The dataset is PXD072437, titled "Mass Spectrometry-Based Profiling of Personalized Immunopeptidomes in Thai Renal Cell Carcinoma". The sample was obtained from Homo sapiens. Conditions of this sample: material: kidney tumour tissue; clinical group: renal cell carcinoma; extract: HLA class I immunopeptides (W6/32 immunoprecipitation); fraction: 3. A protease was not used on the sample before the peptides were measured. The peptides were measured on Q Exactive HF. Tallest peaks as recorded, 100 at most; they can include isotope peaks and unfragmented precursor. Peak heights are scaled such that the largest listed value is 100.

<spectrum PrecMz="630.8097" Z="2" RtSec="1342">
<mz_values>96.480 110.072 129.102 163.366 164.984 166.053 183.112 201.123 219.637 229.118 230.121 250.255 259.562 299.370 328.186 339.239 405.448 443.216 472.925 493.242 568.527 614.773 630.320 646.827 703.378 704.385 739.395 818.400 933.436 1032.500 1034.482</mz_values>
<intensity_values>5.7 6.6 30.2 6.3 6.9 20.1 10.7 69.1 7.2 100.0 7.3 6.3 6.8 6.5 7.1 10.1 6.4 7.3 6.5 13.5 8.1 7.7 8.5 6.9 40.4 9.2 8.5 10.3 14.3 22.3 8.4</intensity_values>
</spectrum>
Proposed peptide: VEVDDPLKAQM[+15.9949]
Reliability: almost certain
Modifications: oxidation on M11; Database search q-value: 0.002; Measured neutral mass: 1259.605 Da
Fragment matches: y1 166.053, y4 493.242, y6 703.378, y7 818.400, y8 933.436, y9 1032.500, b2 229.118, b3 328.186, b4 443.216, a2 201.123, int PLK 339.239, b2 iso1 230.121, y6 iso1 704.385